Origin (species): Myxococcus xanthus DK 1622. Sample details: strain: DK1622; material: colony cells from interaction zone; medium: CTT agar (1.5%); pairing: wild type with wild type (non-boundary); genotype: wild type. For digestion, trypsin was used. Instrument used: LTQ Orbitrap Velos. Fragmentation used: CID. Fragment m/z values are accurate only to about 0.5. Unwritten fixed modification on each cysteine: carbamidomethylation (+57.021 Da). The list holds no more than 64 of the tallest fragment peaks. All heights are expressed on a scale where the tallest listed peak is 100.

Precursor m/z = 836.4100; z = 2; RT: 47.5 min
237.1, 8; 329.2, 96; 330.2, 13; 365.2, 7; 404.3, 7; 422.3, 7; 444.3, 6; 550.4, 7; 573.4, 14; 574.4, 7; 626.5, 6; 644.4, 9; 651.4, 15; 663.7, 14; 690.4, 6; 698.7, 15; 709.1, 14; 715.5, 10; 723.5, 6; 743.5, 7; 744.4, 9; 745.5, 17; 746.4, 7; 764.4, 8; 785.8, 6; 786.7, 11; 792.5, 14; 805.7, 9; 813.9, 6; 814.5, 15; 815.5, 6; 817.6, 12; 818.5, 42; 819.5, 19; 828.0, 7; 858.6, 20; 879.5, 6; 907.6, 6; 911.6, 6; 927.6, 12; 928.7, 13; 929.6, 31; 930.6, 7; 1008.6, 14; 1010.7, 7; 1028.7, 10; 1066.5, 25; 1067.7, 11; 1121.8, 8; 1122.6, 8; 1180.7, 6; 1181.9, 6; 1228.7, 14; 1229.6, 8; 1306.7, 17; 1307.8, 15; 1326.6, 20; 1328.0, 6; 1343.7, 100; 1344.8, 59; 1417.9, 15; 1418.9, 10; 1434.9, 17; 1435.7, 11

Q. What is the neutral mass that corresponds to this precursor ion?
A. The m/z less the proton mass (1.00728), all multiplied by 2, is 1670.805 Da.

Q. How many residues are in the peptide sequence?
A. The peptide has 15 residues.

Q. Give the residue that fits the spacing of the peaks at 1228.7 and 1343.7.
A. Gap of 115.0 observed, consistent with residue mass 115.0 for aspartate (D).

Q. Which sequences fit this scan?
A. LYNTNHALTAEDPGR (secure, 99%)

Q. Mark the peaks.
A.
m/z 329.2: y3
m/z 444.3: y4
m/z 550.4: b10++
m/z 573.4: y5
m/z 574.4: y5 M+1
m/z 626.5: y6-H2O
m/z 644.4: y6
m/z 698.7: y13++
m/z 715.5: a6
m/z 743.5: b6
m/z 745.5: y7
m/z 746.4: y7 M+1
m/z 814.5: b7
m/z 815.5: b7 M+1
m/z 858.6: y8
m/z 911.6: y9-H2O
m/z 927.6: b8
m/z 929.6: y9
m/z 930.6: y9 M+1
m/z 1010.7: b9-H2O
m/z 1028.7: b9
m/z 1066.5: y10
m/z 1067.7: y10 M+1
m/z 1180.7: y11
m/z 1228.7: b11
m/z 1229.6: b11 M+1
m/z 1326.6: b12-NH3
m/z 1343.7: b12
m/z 1344.8: b12 M+1

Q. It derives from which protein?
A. Porin (MXAN_3553, Q1D6H7), residues 367 to 381.

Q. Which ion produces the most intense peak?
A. m/z 1343.7 represents b12, namely the first 12 residues (LYNTNHALTAED), charge 1+.

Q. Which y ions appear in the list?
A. y3, y4, y5, y6, y7, y8, y9, y10, y11 and y13.